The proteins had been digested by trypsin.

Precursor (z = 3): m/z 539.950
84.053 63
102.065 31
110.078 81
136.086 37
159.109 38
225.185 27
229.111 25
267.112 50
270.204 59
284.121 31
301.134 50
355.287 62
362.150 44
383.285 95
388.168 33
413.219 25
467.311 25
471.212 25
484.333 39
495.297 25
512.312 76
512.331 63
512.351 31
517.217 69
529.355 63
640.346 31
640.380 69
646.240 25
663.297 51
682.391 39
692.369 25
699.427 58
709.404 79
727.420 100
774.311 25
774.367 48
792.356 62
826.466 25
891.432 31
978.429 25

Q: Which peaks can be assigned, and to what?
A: 355.287 (a_3+) | 388.168 (y_6-NH3++) | 413.219 (y_3+) | 495.297 (b_4-NH3+) | 512.312 (b_4+) | 640.380 (b_5+) | 663.297 (y_5+) | 709.404 (b_6-H2O+) | 727.420 (b_6+) | 792.356 (y_6+) | 826.466 (b_7+) | 891.432 (y_7+)

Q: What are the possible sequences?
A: RLLEQSVESYHEK
Confidence: firm
Next best: none found